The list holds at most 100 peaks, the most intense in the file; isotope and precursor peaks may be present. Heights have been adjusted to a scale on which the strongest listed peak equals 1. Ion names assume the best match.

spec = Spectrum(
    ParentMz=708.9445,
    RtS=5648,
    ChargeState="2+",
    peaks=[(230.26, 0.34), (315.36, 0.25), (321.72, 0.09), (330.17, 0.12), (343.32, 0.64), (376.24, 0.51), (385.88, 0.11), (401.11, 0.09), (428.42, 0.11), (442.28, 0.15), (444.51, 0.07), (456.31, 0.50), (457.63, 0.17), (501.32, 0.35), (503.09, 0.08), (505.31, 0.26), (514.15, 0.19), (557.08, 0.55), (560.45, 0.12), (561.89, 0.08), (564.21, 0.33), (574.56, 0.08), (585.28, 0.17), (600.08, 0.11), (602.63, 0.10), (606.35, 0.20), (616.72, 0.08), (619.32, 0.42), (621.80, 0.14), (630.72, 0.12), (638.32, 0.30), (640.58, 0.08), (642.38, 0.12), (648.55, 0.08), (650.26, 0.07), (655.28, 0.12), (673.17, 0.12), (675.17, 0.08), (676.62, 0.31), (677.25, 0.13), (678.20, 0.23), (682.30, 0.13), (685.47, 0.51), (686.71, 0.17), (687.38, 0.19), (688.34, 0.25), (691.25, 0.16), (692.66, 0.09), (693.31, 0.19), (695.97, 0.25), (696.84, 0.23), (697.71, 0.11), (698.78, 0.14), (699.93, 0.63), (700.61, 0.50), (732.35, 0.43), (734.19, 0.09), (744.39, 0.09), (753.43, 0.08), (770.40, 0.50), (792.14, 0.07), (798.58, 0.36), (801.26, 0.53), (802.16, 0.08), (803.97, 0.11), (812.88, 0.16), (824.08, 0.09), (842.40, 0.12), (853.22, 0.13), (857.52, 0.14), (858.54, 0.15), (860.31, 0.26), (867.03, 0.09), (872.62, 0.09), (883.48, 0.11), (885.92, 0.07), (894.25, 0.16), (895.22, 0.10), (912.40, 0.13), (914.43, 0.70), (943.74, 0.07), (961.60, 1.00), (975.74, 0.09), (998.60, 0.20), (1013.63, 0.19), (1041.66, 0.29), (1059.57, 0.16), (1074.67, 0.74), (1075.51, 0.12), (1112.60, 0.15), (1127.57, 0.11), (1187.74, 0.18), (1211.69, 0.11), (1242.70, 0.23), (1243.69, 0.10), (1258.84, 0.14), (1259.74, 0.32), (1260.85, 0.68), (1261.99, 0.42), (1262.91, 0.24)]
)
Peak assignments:
- y1 +K[+229.1629], 376.24
- y2 +E, 505.31
- y3 +N, 619.32
- y4 +L, 732.35
- y6 +TQ, 961.60
- y7 +I, 1074.67
- b1 +[+229.1629]-L, 343.32
- b2 +I, 456.31
- b4 +TQ, 685.47
- b5 +L, 798.58
- b7 +NE, 1041.66
- y6-H2O, 943.74
- a1, 315.36
- a2, 428.42
- a7, 1013.63
- prec-H2O²⁺, 699.93
- y7+i, 1075.51
Call: [+229.1629]-LITQLNEK[+229.1629]
P(correct): 99%
Also possible: none
Mods: a TMT 6/10/11-plex tag on the N-terminus and a TMT 6/10/11-plex tag on K8
Monoisotopic mass: 1415.8754 Da
Mass error: -0.6 ppm
Matched intensity: 32%
Cleavages seen: 6 of 7
From protein: E3 ubiquitin protein ligase (PAPYR_3545, A0ABQ8UPF6)
Organism: Paratrimastix pyriformis
Precursor neutral mass: 1415.874 Da

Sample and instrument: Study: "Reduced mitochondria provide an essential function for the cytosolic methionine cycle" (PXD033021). Species sampled: Paratrimastix pyriformis. Conditions of this sample: material: cells; tmt channels: differential centrifugation subcellular fractions (LOPIT). Protease used: trypsin. Peptides were fragmented with CID and the spectra were recorded on Orbitrap Fusion. Low-resolution MS/MS; allow 0.5 m/z on fragment masses.